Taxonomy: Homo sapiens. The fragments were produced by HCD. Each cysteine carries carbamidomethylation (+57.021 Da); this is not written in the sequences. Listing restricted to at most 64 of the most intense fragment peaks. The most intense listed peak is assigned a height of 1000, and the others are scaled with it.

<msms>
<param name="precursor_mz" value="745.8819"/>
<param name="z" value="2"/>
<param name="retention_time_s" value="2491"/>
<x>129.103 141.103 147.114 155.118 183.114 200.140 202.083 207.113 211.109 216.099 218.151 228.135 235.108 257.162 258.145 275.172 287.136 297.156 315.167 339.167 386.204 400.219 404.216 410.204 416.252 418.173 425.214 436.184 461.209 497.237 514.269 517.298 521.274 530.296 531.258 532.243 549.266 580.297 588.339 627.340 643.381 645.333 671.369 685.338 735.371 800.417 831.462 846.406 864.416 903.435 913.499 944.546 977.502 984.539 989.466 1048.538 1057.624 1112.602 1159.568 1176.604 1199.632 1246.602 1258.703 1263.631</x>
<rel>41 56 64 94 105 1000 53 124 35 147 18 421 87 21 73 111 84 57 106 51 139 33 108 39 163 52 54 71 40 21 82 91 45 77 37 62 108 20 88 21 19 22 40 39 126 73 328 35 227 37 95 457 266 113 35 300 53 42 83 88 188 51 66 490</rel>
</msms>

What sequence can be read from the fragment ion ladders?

Precursor neutral mass is 1489.749 Da (m/z 745.8819, charge state 2+).

From a start of water plus a proton (19.018), the y ions read from the C-terminal end:
y1 147.114: +128.096 = K
y2 275.172: +128.058 = Q
y3 404.216: +129.044 = E
y4 517.298: +113.082 = L/I
y5 588.339: +71.041 = A
y6 735.371: +147.032 = M(+15.99)
y7 864.416: +129.045 = E
y8 977.502: +113.086 = L/I
y9 1048.538: +71.036 = A
y10 1176.604: +128.066 = Q
y11 1263.631: +87.027 = S
Final y -> MH+: 227.13 = a gap that may be A + R, or L/I + N, or Q + V (this step gives no order)

The b-ion series, read from the N-terminus, with a start of 1.007 (one proton):
b2 228.135: +227.128 = a gap that may be A + R, or L/I + N, or Q + V (this step gives no order)
b3 315.167: +87.032 = S
b5 514.269: +199.102 = a gap that may be A + Q (this step gives no order)
b(n) 903.435: +389.166 = a gap, left open

Together the steps give [227.128]SQALEM[Oxidation]ALEQK, with each open stretch written as its mass. Any L could be I.

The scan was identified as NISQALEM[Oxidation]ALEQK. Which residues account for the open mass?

Gap 227.128 -> NI (227.127)
Peptide mass: 1489.745 Da (calculated).

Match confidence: secure, 99%
Peaks accounted for: y1 = 147.114, y2 = 275.172, y3 = 404.216, y4 = 517.298, y5 = 588.339, y6 = 735.371, y7 = 864.416, y8 = 977.502, y9 = 1048.538, y10 = 1176.604, y11 = 1263.631, b2 = 228.135, b3 = 315.167, b5 = 514.269, b8 = 903.435, y1-H2O = 129.103, y2-H2O = 257.162, y2-NH3 = 258.145, y3-H2O = 386.204, y7-CH4SO = 800.417, y7-H2O = 846.406, y8-CH4SO = 913.499, y9-CH4SO = 984.539, y10-CH4SO = 1112.602, y10-NH3 = 1159.568, y10-NH3 2+ = 580.297, y11-CH4SO = 1199.632, y11-NH3 = 1246.602, b2-NH3 = 211.109, b3-H2O = 297.156, b4-H2O = 425.214, b5-NH3 = 497.237, a2 = 200.140, internal SQ = 216.099, internal SQA = 287.136, internal ISQA = 400.219, internal ALEM[Oxidation] = 461.209